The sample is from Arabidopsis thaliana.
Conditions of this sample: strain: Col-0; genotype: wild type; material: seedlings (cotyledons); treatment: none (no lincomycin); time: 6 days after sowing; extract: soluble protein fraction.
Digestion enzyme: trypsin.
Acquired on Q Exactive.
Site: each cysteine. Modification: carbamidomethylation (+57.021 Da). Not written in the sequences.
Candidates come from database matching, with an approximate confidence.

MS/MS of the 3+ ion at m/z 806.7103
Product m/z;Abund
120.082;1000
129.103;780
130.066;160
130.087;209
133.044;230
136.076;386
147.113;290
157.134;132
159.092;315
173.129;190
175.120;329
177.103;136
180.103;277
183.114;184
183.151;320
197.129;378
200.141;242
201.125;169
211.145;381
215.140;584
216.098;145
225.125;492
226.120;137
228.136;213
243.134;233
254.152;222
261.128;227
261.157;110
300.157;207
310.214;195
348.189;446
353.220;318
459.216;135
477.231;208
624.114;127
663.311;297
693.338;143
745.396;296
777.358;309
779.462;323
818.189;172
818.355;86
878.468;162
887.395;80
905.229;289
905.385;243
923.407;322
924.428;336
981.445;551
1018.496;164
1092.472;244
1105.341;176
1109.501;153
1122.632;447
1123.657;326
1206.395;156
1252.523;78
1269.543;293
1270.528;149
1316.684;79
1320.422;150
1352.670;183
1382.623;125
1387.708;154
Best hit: ISSGTGSGFEILCQGFNWESNK [very strong, 99%]
Formula: C105H156N28O36S
Calculated mass: 2417.0958 Da
Error: +5.5 ppm
Neutral mass: 2417.109 Da
Marked peaks: 120.082 [imm(F)]; 129.103 [y1-H2O]; 981.445 [y8]; 348.189 [y3]; 924.428 [y7]; 923.407 [b10]; 159.092 [imm(W)]; 777.358 [y6]; 663.311 [y5]; 1269.543 [y10]; 147.113 [y1]; 1092.472 [y9-NH3]; 133.044 [imm(C(cam))]; 130.087 [y1-NH3]; 477.231 [y4]; 173.129 [a2]; 183.114 [b2-H2O]; 201.125 [b2]; 1018.496 [b11-H2O]; 1109.501 [y9]; 216.098 [int. GTG]; 459.216 [y4-H2O]; 1382.623 [y11]; 261.157 [y2]; 1252.523 [y10-NH3]